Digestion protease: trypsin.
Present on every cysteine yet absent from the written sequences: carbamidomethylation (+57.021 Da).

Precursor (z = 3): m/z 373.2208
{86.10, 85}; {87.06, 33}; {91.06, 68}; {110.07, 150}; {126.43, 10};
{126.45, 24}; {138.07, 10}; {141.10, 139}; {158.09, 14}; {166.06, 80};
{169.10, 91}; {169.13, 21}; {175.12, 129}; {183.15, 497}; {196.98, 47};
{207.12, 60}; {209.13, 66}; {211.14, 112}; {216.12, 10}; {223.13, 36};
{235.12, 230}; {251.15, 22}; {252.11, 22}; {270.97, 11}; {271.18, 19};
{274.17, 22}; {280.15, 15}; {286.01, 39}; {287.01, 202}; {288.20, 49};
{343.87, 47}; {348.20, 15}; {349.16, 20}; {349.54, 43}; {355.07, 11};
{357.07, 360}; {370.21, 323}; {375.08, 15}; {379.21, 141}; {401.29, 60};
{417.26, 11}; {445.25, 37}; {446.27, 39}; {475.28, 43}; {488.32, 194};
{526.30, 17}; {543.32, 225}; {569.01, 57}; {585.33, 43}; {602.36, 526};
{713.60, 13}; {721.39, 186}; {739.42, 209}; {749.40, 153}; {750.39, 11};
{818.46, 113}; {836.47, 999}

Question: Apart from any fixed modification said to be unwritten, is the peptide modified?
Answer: None to report.

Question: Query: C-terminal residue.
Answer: Arginine [R].

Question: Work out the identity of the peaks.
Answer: {"y1 +R": 175.12, "y2 +L": 288.20, "y3 +L": 401.29, "y4 +S": 488.32, "y5 +N": 602.36, "y6 +H": 739.42, "y6²⁺": 370.21, "y7 +P": 836.47, "y8²⁺ +L": 475.28, "y9³⁺ +P": 349.54, "b2 +AP": 169.10, "y1-NH3": 158.09, "y2-NH3": 271.18, "y5-NH3": 585.33, "y7-H2O": 818.46, "a2": 141.10, "internal-PL-CO": 183.15, "internal-PH-CO": 207.12, "internal-PL": 211.14, "internal-PH": 235.12, "internal-HN": 252.11, "internal-LPH": 348.20, "internal-PHN": 349.16, "imm(L/I)": 86.10, "imm(N)": 87.06, "imm(H)": 110.07}

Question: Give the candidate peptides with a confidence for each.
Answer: {"APLPHNSLLR": "99%"}